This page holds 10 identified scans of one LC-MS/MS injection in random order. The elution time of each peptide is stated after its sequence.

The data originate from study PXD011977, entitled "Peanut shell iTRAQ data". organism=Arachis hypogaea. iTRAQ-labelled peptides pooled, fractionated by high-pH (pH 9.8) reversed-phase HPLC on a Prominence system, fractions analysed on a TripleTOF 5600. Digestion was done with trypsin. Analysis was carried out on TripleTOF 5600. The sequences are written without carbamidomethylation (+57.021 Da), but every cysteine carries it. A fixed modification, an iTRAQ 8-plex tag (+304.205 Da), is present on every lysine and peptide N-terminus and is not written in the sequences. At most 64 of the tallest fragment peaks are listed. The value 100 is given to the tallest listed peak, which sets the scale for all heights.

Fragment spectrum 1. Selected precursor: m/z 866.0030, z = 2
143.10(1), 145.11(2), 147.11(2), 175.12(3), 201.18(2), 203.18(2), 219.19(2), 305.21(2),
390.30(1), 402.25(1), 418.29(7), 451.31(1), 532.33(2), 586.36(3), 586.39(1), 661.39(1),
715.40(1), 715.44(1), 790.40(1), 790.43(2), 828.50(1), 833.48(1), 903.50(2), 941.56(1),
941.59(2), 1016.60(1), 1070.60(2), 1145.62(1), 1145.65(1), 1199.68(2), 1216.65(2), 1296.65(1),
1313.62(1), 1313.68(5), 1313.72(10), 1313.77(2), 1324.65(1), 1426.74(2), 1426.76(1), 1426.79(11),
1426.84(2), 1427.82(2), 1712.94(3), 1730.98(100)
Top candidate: INEELLEALVQR
Match probability: 0.99
Alternative assignments: nothing close
Peak labels:
y1: 175.12
y3: 402.25
y5: 586.36
y6: 715.40
y7: 828.50
y8: 941.59
y9: 1070.60
y10: 1199.68
y11: 1313.72
b1: 418.29
b2: 532.33
b3: 661.39
b4: 790.43
b5: 903.50
b6: 1016.60
b7: 1145.62
b8: 1216.65
a1: 390.30
precursor: 1730.98
cleaved tag: 305.21
RT (min): 48.4

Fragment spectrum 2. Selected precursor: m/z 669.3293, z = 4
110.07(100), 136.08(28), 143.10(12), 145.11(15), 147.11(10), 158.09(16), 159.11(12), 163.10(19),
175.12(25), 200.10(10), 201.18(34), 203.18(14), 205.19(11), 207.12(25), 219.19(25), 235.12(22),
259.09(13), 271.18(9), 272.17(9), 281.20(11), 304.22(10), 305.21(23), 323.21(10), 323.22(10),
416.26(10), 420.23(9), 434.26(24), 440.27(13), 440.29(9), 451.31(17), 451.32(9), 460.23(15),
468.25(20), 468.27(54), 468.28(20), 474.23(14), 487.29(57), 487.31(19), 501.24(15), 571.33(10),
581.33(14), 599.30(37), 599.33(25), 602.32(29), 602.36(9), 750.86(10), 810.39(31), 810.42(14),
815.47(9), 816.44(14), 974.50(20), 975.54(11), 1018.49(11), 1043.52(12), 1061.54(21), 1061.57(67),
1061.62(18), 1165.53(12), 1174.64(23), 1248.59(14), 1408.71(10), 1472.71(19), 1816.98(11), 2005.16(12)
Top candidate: YMPNHAM[+15.9949]TPHISGTTIDAQLR
Match probability: 0.99
Alternative assignments: nothing close
Peak labels:
y1: 175.12
y3: 416.26
y4: 487.29
y5: 602.32
y7: 816.44
y9: 974.50
y10: 1061.54
y11: 1174.64
b1: 468.27
b2: 599.30
b5²⁺: 474.23
b6: 1018.49
b7: 1165.53
b10²⁺: 750.86
y1-NH3: 158.09
y2-NH3: 271.18
y10-H2O: 1043.52
b6-NH3²⁺: 501.24
b8-H2O: 1248.59
PH-CO internal: 207.12
PH internal: 235.12
H immonium: 110.07
cleaved tag: 305.21
RT (min): 17.9

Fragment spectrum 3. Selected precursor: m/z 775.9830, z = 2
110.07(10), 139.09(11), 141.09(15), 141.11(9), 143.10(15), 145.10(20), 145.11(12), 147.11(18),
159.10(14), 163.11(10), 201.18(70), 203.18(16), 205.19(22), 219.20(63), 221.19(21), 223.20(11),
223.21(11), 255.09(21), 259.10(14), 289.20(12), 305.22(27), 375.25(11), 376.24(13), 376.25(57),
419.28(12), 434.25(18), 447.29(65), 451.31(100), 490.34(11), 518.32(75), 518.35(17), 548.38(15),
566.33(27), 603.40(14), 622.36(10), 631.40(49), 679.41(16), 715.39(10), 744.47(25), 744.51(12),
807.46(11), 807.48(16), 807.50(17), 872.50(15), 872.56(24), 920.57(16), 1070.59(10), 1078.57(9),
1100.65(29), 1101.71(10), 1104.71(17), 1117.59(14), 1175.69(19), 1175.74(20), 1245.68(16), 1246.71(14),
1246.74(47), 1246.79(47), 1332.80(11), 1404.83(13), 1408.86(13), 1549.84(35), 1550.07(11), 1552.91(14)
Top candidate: AAALLQLDK
Match probability: 0.99
Alternative assignments: nothing close
Peak labels:
y1: 451.31
y4: 807.48
y5: 920.57
y7: 1104.71
y8: 1175.74
b1: 376.25
b2: 447.29
b3: 518.32
b4: 631.40
b5: 744.51
b6: 872.56
b8: 1100.65
RT (min): 28.2

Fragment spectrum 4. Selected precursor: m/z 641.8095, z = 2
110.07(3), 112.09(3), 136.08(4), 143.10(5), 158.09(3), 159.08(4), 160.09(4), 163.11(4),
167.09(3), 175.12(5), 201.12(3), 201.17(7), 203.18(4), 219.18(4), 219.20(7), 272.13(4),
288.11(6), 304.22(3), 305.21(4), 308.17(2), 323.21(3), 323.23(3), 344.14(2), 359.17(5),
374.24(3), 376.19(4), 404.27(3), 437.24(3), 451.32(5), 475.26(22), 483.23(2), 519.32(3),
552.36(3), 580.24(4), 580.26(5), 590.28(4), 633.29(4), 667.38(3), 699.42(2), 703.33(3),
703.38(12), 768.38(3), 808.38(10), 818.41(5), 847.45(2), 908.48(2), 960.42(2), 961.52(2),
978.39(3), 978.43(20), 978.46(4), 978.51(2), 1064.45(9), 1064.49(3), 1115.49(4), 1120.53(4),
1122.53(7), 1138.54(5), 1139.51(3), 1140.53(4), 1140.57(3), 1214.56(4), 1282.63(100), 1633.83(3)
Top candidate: CDLDVSGGR
Match probability: 0.99
Alternative assignments: nothing close
Peak labels:
y1: 175.12
y4: 376.19
y5: 475.26
y6: 590.28
y7: 703.38
y8: 818.41
b2: 580.26
b4: 808.38
y1-NH3: 158.09
y3-NH3: 272.13
y4-NH3: 359.17
a1: 437.24
precursor-NH3²⁺: 633.29
precursor: 1282.63
DLD internal: 344.14
R-NH3 immonium: 112.09
cleaved tag: 305.21
RT (min): 7.2

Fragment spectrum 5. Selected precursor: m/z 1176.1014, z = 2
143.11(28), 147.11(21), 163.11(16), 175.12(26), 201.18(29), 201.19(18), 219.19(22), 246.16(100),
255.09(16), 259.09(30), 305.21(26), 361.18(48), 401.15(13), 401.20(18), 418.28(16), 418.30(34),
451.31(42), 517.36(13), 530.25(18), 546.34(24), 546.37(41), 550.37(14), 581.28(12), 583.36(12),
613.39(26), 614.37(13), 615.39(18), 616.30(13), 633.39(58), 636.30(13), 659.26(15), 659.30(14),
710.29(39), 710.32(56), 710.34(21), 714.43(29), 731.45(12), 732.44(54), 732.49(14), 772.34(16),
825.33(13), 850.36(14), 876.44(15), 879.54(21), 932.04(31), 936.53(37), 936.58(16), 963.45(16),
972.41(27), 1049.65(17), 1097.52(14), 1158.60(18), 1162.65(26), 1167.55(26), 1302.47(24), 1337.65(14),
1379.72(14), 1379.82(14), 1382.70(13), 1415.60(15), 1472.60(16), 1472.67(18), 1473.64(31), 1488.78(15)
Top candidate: LQSVFGLNSEFDSFDDAR
Match probability: 0.99
Alternative assignments: nothing close
Peak labels:
y1: 175.12
y2: 246.16
y3: 361.18
y6: 710.32
y7: 825.33
y8: 972.41
y12: 1415.60
b1: 418.30
b3: 633.39
b4: 732.44
b5: 879.54
b7: 1049.65
b10: 1379.72
b3-H2O: 615.39
precursor-NH3²⁺: 1167.55
cleaved tag: 305.21
RT (min): 56.1

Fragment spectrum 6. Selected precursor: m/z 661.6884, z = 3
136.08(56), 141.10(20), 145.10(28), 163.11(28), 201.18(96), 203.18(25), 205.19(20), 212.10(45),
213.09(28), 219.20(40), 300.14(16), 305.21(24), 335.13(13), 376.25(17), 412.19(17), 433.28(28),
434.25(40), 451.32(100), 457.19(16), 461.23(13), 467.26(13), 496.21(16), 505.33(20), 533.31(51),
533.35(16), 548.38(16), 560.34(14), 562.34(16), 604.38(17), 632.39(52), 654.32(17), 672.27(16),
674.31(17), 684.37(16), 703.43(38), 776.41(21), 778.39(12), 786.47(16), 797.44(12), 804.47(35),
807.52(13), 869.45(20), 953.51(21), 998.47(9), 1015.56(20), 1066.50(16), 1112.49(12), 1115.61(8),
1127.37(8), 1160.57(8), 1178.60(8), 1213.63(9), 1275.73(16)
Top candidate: EVVATPNVTSDDK
Match probability: 0.99
Alternative assignments: nothing close
Peak labels:
y1: 451.32
y5: 869.45
b1: 434.25
b2: 533.31
b3: 632.39
b4: 703.43
b5: 804.47
b7: 1015.56
b5-H2O: 786.47
a2: 505.33
cleaved tag: 305.21
RT (min): 11.5

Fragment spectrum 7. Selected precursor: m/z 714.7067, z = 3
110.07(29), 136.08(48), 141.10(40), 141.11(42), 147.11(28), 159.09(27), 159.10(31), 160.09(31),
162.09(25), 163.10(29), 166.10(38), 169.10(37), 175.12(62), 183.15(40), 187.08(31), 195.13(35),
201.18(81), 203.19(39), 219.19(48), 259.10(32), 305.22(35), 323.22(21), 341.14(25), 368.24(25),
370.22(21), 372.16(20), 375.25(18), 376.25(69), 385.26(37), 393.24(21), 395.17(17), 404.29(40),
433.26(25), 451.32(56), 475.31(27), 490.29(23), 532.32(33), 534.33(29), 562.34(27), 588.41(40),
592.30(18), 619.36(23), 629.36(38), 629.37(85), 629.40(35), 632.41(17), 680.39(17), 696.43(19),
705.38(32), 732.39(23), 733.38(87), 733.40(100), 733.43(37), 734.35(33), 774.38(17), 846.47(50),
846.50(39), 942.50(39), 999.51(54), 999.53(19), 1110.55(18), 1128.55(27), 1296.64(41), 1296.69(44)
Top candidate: AWGNIPAEGPSEPFPLR
Match probability: 0.99
Alternative assignments: nothing close
Peak labels:
y1: 175.12
y3: 385.26
y4: 532.32
y5: 629.37
y8: 942.50
y9: 999.53
y10: 1128.55
y12: 1296.64
y13²⁺: 705.38
b1: 376.25
b2: 562.34
b3: 619.36
b4: 733.40
b5: 846.47
y10-H2O: 1110.55
a2: 534.33
W immonium: 159.09
RT (min): 35.7

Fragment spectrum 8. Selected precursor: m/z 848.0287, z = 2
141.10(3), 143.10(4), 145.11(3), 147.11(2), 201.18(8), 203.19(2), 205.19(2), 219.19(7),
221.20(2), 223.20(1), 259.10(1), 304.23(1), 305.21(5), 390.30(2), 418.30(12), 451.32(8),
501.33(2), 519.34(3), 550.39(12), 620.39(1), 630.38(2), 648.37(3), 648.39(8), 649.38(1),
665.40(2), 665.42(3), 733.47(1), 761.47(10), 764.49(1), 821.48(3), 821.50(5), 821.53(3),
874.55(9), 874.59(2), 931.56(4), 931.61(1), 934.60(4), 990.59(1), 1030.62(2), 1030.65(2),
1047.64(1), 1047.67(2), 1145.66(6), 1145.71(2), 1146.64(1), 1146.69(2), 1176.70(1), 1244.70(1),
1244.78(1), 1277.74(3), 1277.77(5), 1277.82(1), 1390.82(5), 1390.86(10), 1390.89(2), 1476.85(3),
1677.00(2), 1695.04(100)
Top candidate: LTELLGVDVK
Match probability: 0.99
Alternative assignments: nothing close
Peak labels:
y1: 451.32
y2: 550.39
y3: 665.42
y4: 764.49
y5: 821.50
y6: 934.60
y7: 1047.67
y8: 1176.70
y9: 1277.77
b1: 418.30
b2: 519.34
b3: 648.39
b4: 761.47
b5: 874.55
b6: 931.56
b7: 1030.65
b8: 1145.66
b2-H2O: 501.33
b3-H2O: 630.38
a1: 390.30
a3: 620.39
precursor: 1695.04
cleaved tag: 305.21
RT (min): 42.6

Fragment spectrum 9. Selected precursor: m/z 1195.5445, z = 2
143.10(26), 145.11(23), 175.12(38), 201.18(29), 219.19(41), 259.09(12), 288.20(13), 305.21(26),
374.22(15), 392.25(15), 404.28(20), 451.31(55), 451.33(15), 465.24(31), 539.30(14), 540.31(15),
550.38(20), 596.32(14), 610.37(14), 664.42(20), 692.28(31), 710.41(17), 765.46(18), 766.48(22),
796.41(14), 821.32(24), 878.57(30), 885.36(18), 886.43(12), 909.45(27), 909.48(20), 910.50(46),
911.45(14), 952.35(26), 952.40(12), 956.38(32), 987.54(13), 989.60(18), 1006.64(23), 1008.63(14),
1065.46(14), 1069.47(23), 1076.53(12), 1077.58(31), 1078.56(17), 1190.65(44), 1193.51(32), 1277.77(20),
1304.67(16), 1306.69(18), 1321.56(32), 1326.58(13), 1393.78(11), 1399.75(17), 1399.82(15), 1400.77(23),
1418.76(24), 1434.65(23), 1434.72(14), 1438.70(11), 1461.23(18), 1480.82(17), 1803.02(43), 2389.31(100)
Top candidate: CMCEALQQIMENQCDR
Match probability: 0.99
Alternative assignments: nothing close
Peak labels:
y5: 692.28
y6: 821.32
y7: 952.35
y8: 1065.46
y9: 1193.51
y10: 1321.56
y11: 1434.65
b1: 465.24
b4: 885.36
b5: 956.38
b6: 1069.47
b9: 1438.70
cleaved tag: 305.21
RT (min): 39.5

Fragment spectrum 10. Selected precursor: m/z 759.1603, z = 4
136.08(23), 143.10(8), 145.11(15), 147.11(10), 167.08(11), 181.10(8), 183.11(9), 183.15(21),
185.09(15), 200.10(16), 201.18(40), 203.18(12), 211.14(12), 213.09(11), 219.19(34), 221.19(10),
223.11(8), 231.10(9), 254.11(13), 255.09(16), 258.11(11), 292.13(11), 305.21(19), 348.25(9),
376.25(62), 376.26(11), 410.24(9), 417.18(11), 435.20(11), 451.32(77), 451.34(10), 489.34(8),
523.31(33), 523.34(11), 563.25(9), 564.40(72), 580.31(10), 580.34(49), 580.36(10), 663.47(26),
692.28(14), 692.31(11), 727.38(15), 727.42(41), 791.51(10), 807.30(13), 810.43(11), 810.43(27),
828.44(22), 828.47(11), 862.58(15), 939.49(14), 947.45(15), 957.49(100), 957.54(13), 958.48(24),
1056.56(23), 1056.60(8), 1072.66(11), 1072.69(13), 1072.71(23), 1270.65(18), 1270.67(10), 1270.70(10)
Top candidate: AFGFTEVVDPSSYQEPIAQVIK
Match probability: 0.99
Alternative assignments: nothing close
Peak labels:
y1: 451.32
y2: 564.40
y3: 663.47
y4: 791.51
y5: 862.58
y7: 1072.71
b1: 376.25
b2: 523.31
b3: 580.34
b4: 727.42
b5: 828.44
b6: 957.49
b7: 1056.56
b9: 1270.67
b5-H2O: 810.43
b6-H2O: 939.49
a1: 348.25
PI-CO internal: 183.15
AQ internal: 200.10
PI internal: 211.14
TE internal: 231.10
QE internal: 258.11
PSSYQ internal: 563.25
PSSYQE internal: 692.28
Y immonium: 136.08
cleaved tag: 305.21
RT (min): 49.7